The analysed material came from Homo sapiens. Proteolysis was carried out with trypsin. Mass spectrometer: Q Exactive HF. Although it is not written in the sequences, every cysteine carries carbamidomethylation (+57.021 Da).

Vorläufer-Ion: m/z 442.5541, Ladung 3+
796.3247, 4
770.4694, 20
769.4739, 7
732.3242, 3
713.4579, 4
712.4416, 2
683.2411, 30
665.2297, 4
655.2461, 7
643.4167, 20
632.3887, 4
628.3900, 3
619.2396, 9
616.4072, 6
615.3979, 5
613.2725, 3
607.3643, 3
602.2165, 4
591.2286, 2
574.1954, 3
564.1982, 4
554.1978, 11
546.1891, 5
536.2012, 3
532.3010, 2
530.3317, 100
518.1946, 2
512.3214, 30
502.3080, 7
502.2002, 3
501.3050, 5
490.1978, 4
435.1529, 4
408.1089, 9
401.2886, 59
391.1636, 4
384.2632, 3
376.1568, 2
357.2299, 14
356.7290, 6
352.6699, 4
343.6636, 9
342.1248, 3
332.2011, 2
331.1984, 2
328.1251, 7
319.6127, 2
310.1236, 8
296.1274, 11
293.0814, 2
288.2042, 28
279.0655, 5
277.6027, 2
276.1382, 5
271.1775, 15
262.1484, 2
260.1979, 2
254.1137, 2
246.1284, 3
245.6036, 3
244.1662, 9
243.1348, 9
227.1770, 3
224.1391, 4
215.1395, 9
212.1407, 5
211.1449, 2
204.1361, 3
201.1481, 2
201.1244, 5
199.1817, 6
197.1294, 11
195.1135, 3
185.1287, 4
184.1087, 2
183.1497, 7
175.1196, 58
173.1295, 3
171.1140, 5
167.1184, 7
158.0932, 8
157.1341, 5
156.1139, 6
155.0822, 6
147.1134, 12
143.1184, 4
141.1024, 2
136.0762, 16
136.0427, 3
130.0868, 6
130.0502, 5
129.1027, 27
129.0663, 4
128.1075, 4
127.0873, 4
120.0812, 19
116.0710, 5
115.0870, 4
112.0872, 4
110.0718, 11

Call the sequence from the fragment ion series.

For the precursor at m/z 442.5541 in charge state 3+, the neutral mass is 1324.640 Da.

The y ladder begins at 19.018 (water plus a proton) and is read from the C-terminus:
y1 175.1196: +156.1018 = R
y2 288.2042: +113.0846 = L/I
y3 401.2886: +113.0844 = L/I
y4 530.3317: +129.0431 = E
y5 643.4167: +113.0850 = L/I
Mass difference, last y ion to MH+: 682.23 = a stretch that the mass alone does not identify

b series read N-terminus first; origin at a proton (1.007):
b2 276.1382: +275.1309 = a gap that may be F + Q, or K + M(+15.99) (this step gives no order)
b3 391.1636: +115.0254 = D
b4 554.1978: +163.0342 = M(+31.99)
b5 683.2411: +129.0433 = E
b6 796.3247: +113.0836 = L/I

What the steps support is <275.1309>DM[Dioxidation]ELELLR; they leave the rest open. Any L could be I.

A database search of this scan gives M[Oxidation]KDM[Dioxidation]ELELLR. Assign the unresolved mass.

275.1309 = M[Oxidation]K (calculated 275.130)
The whole peptide comes to 1324.637 Da, against 1324.640 measured.

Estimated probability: 0.90
Annotated peaks: [(175.12, "y1"), (288.20, "y2"), (401.29, "y3"), (201.15, "y3^2"), (530.33, "y4"), (643.42, "y5"), (276.14, "b2"), (391.16, "b3"), (554.20, "b4"), (277.60, "b4^2"), (683.24, "b5"), (342.12, "b5^2"), (796.32, "b6"), (158.09, "y1-17"), (271.18, "y2-17"), (384.26, "y3-17"), (512.32, "y4-18"), (212.14, "b2-64"), (490.20, "b4-64"), (619.24, "b5-64"), (665.23, "b5-18"), (732.32, "b6-64"), (655.25, "a5"), (199.18, "internal LL-28"), (215.14, "internal EL-28"), (227.18, "internal LL"), (243.13, "internal EL"), (279.07, "internal DM[Dioxidation]"), (293.08, "internal M[Dioxidation]E"), (408.11, "internal DM[Dioxidation]E"), (536.20, "internal KDM[Dioxidation]E"), (112.09, "Imm-R-17")]